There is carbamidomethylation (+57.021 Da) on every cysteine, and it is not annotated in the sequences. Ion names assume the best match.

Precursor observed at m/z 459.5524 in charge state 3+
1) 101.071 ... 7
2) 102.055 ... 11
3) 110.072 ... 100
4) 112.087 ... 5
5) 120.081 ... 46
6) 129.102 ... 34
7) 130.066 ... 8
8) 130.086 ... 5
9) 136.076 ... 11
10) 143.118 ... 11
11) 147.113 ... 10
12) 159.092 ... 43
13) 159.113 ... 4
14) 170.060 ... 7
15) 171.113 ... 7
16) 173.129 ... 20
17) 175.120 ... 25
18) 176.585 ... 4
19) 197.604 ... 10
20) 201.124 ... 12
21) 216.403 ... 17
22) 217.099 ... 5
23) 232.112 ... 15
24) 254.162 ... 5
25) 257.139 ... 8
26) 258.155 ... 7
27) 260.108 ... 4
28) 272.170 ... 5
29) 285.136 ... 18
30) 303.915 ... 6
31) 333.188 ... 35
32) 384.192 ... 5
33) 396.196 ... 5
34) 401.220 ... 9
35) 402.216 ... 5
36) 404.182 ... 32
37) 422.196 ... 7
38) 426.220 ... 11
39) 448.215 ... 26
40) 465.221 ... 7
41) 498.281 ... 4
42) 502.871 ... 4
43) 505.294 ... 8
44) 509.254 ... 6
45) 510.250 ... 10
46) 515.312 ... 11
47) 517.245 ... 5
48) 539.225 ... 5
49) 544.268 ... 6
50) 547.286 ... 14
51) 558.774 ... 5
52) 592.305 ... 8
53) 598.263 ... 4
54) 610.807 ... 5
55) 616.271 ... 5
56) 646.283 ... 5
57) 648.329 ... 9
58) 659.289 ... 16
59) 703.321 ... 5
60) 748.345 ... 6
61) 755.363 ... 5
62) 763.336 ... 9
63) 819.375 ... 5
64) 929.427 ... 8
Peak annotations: immonium R-NH3 at 112.087; immonium F at 120.081; y1-H2O+ at 129.102; y1-NH3+ at 130.086; immonium Y at 136.076; y1+ at 147.113; b4+ at 448.215; y8++ at 465.221; b5-H2O+ at 517.245; y5+ at 592.305; y6+ at 755.363; y8+ at 929.427
Call: FNSVSSYSDSRK, probability 90%
Mods: none
Elemental formula: C58H89N17O22
Calculated mass: 1375.6368 Da
Share of listed intensity explained: 22%
Backbone bonds with an ion: 4 of 11
Protein: Nitric oxide synthase 1 (Nos1, Q9Z0J4)
Neutral mass: 1375.635 Da
Order not fixed by the main ion series: F1-V4, S8-R11

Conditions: Origin (species): Mus musculus. The sample: genotype: wild type; health: healthy. Peptides were generated by digestion with trypsin. Which instrument and fragmentation? Q Exactive HF-X and HCD.